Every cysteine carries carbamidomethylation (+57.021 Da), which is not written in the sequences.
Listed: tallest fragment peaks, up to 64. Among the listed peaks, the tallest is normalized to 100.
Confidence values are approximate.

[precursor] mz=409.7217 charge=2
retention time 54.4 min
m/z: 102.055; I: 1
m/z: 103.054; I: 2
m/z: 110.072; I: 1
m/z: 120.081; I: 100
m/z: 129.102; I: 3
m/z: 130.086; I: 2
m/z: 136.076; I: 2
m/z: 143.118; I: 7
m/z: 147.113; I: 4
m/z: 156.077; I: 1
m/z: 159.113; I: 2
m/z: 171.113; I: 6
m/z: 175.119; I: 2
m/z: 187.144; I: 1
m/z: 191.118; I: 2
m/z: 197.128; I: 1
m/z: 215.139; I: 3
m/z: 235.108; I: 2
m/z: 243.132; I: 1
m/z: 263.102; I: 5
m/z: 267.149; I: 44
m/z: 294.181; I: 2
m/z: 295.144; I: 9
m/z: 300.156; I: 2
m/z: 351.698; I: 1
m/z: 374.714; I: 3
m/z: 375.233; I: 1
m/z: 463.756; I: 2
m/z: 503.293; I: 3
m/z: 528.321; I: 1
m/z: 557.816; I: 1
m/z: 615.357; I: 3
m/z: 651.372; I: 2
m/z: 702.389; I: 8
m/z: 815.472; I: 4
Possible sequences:
  (ac)-SSVQLSR - 0.80
  TLDNISR - 0.10
Measured neutral mass: 817.429 Da
Interpreted peaks for the first candidate:
m/z: 102.055; I: 1; label: a1
m/z: 103.054; I: 2; label: none
m/z: 110.072; I: 1; label: none
m/z: 120.081; I: 100; label: none
m/z: 129.102; I: 3; label: none
m/z: 130.086; I: 2; label: none
m/z: 136.076; I: 2; label: none
m/z: 143.118; I: 7; label: none
m/z: 147.113; I: 4; label: none
m/z: 156.077; I: 1; label: none
m/z: 159.113; I: 2; label: none
m/z: 171.113; I: 6; label: none
m/z: 175.119; I: 2; label: y1
m/z: 187.144; I: 1; label: none
m/z: 191.118; I: 2; label: none
m/z: 197.128; I: 1; label: none
m/z: 215.139; I: 3; label: none
m/z: 235.108; I: 2; label: none
m/z: 243.132; I: 1; label: none
m/z: 263.102; I: 5; label: none
m/z: 267.149; I: 44; label: none
m/z: 294.181; I: 2; label: none
m/z: 295.144; I: 9; label: none
m/z: 300.156; I: 2; label: none
m/z: 351.698; I: 1; label: none
m/z: 374.714; I: 3; label: none
m/z: 375.233; I: 1; label: y3
m/z: 463.756; I: 2; label: none
m/z: 503.293; I: 3; label: y4
m/z: 528.321; I: 1; label: none
m/z: 557.816; I: 1; label: none
m/z: 615.357; I: 3; label: none
m/z: 651.372; I: 2; label: none
m/z: 702.389; I: 8; label: none
m/z: 815.472; I: 4; label: none

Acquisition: The proteins were cleaved with trypsin. MS/MS fragmentation: HCD.